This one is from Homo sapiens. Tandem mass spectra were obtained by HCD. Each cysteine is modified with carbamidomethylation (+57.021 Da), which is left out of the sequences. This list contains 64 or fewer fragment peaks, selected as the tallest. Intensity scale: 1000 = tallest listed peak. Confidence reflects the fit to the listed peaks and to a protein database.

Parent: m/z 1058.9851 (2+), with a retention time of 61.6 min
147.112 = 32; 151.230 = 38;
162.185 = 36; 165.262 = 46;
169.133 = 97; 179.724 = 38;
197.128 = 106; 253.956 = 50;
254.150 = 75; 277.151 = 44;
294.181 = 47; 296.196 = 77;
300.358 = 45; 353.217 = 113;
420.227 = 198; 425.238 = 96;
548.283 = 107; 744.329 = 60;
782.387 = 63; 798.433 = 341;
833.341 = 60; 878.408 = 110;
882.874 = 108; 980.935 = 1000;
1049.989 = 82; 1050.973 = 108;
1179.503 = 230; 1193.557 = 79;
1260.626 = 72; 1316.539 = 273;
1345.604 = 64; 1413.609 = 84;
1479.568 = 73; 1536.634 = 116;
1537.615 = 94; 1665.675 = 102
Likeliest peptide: GVPVVEGYHGEDQSDQCLK 0.99
PTMs: only the fixed ones | Elemental formula: C89H137N25O33S | Bond coverage: 10 of 18 | Source protein: Methylcrotonoyl-CoA carboxylase subunit alpha, mitochondrial (MCCC1, Q96RQ3) | Protein positions: 174-192 | Protein's organism: Homo sapiens | Observed mass: 2115.956 Da | Stretches of unproven order: G1-V2, G7-Y8, H9-D12, Q13-D15, C17-L18
Peaks accounted for:
y1: 147.112
y3: 420.227
y4: 548.283
y7: 878.408
y11: 1316.539
y13: 1536.634
y14: 1665.675
y14^2: 833.341
y15^2: 882.874
y17^2: 980.935
b3: 254.150
b4: 353.217
int. VP-CO: 169.133
int. VP: 197.128
int. VPV: 296.196
int. PVVE: 425.238